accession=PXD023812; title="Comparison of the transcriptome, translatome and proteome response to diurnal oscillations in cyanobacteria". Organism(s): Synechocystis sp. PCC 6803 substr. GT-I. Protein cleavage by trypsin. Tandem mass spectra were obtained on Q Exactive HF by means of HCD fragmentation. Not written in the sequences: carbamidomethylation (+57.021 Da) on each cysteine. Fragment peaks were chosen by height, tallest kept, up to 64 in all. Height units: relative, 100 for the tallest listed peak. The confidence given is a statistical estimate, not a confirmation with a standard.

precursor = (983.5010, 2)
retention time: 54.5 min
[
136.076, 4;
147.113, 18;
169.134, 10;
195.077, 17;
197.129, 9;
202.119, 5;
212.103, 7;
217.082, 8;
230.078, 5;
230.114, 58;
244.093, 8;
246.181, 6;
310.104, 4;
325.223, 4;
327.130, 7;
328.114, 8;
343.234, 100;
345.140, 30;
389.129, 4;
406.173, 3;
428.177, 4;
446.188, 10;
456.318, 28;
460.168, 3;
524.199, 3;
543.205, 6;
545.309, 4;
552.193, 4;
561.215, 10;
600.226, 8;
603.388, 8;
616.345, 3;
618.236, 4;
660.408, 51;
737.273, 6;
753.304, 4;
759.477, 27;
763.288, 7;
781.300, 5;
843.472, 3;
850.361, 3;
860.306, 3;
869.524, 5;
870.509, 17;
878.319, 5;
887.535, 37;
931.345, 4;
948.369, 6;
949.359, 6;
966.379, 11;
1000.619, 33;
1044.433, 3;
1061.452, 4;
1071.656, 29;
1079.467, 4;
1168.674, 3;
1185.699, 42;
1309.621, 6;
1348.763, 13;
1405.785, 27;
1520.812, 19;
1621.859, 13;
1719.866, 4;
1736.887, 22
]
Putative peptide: TQDTDGYNAIQVGFLPVK (99%)
Molecular formula: C88H136N22O29; Calculated monoisotopic mass: 1964.9844 Da; Precursor error: +1.6 ppm; Share of listed intensity explained: 91%; Bond coverage: 16 of 17; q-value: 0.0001; Protein: Large ribosomal subunit protein uL3 (rplC, P73320); Organism: Synechocystis sp.; Residues the ladder does not order: T1-Q2
Assignments: 136.08 imm(Y), 147.11 y_1, 169.13 int. PV-CO, 197.13 int. PV, 202.12 a_2, 212.10 b_2-H2O, 217.08 int. DT, 230.11 b_2, 244.09 int. QD, 246.18 y_2, 325.22 y_3-H2O, 327.13 b_3-H2O, 328.11 b_3-NH3, 343.23 y_3, 345.14 b_3, 389.13 int. DTDG, 406.17 int. GYNA, 428.18 b_4-H2O, 446.19 b_4, 456.32 y_4, 460.17 int. QDTD, 543.21 b_5-H2O, 561.22 b_5, 600.23 b_6-H2O, 603.39 y_5, 618.24 b_6, 660.41 y_6, 753.30 a_7, 759.48 y_7, 763.29 b_7-H2O, 781.30 b_7, 870.51 y_8-NH3, 878.32 b_8-NH3, 887.54 y_8, 948.37 b_9-H2O, 949.36 b_9-NH3, 966.38 b_9, 1000.62 y_9, 1061.45 b_10-H2O, 1071.66 y_10, 1079.47 b_10, 1168.67 y_11-NH3, 1185.70 y_11, 1348.76 y_12, 1405.79 y_13, 1520.81 y_14, 1621.86 y_15, 1719.87 y_16-NH3, 1736.89 y_16